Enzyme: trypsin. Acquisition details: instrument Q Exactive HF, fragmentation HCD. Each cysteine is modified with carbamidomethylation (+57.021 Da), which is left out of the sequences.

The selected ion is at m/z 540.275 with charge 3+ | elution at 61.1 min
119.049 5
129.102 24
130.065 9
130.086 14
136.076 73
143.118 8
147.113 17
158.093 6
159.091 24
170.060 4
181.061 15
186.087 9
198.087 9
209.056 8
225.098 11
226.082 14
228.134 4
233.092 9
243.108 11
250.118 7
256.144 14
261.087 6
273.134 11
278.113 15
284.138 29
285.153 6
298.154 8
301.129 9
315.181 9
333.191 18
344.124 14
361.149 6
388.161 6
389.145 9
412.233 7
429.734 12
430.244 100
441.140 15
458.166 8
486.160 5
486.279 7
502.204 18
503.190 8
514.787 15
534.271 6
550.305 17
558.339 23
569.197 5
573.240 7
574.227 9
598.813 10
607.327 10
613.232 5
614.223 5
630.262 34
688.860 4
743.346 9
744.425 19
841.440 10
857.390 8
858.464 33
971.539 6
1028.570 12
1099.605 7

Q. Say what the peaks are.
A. 147.113 y_1 +K, 333.191 y_2 +W, 430.244 y_3 +P, 558.339 y_4 +K, 744.425 y_5 +W, 858.464 y_6 +N, 429.734 y_6 2+, 971.539 y_7 +L, 486.279 y_7 2+, 1028.570 y_8 +G, 514.787 y_8 2+, 1099.605 y_9 +A, 550.305 y_9 2+, 607.327 y_10 2+ +N, 688.860 y_11 2+ +Y, 243.108 b_2 +QN, 129.102 y_1-H2O, 130.086 y_1-NH3, 315.181 y_2-H2O, 412.233 y_3-H2O, 841.440 y_6-NH3, 598.813 y_10-NH3 2+, 225.098 b_2-H2O, 226.082 b_2-NH3, 388.161 b_3-H2O, 389.145 b_3-NH3, 502.204 b_4-H2O, 503.190 b_4-NH3, 573.240 b_5-H2O, 574.227 b_5-NH3, 630.262 b_6-H2O, 743.346 b_7-H2O, 857.390 b_8-H2O, 534.271 precursor-H2O 3+, 158.093 int(NA-CO), 186.087 int(NA), 228.134 int(LN), 250.118 int(NY-CO), 256.144 int(PW-CO), 273.134 int(NW-CO), 278.113 int(NY), 284.138 int(PW), 285.153 int(GLN), 301.129 int(NW), 136.076 imm Y, 159.091 imm W

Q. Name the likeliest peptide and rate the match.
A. QNYNAGLNWKPWK (confidence 99%)